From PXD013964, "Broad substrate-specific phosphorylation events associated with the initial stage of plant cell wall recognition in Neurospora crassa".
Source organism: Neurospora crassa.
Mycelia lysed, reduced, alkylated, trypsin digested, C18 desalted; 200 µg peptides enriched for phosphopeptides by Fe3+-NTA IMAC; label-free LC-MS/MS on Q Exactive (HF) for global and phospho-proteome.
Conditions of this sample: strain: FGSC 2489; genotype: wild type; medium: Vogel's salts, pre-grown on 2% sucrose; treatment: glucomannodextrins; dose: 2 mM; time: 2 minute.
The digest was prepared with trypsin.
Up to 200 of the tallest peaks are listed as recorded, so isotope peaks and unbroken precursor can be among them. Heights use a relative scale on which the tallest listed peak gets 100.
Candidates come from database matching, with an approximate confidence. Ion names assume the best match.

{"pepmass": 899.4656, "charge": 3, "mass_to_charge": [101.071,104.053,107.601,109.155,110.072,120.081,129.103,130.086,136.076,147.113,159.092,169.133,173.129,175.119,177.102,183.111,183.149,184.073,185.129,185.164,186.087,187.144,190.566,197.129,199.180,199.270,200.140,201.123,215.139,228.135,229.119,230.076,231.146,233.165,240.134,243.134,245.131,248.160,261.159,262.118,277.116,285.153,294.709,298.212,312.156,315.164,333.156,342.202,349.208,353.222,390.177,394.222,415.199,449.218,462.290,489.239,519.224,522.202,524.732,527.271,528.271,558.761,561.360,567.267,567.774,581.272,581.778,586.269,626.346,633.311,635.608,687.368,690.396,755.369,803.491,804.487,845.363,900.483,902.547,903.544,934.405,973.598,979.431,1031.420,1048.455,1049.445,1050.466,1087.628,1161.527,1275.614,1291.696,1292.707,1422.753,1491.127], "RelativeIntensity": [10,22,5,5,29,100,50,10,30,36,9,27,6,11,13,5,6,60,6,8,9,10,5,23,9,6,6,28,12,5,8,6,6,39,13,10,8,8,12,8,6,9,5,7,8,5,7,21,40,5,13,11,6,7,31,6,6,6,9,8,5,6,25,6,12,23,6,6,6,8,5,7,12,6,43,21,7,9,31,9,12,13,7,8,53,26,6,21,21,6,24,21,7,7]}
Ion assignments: 147.11 (y1 +K), 248.16 (y2 +T), 349.21 (y3 +T), 462.29 (y4 +L), 561.36 (y5 +V), 690.40 (y6 +E), 803.49 (y7 +L), 902.55 (y8 +V), 973.60 (y9 +A), 1087.63 (y10 +N), 1291.70 (y12 +GF), 1422.75 (y13 +M), 261.16 (b2 +IF), 633.31 (b5 +EKD), 934.41 (b8 +ADD), 1048.46 (b9 +N), 524.73 (b9²⁺), 1161.53 (b10 +L), 581.27 (b10²⁺), 1275.61 (b23²⁺), 129.10 (y1-H2O), 130.09 (y1-NH3), 1031.42 (b9-NH3), 233.17 (a2), 186.09 (internal-NA), 187.14 (internal-LT-CO), 197.13 (internal-LT-H2O), 200.14 (internal-NL-CO), 201.12 (internal-EV-CO), 215.14 (internal-LT), 228.14 (internal-NL), 229.12 (internal-EV), 230.08 (internal-DN), 243.13 (internal-LE), 245.13 (internal-LM), 262.12 (internal-FN), 277.12 (internal-FE), 285.15 (internal-NAV), 315.16 (internal-KDA), 333.16 (internal-FNA), 342.20 (internal-VLE), 390.18 (internal-GFNA), 449.22 (internal-LMGF), 104.05 (immonium M), 120.08 (immonium F), 581.78 (b10²⁺+i), 804.49 (y7+i), 903.54 (y8+i), 1292.71 (y12+i)
Proposed sequence: IFEKDADDNLLMGFNAVLEVLTTK
Match confidence: high
Modifications: none
Chemical formula: C121H194N28O39S
Calculated mass: 2695.3779 Da
Bonds covered: 17 of 23
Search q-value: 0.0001
Source protein: Protein transport protein sec23 (sec23-1, Q9C284)
Residues: 393-416
Species: Neurospora crassa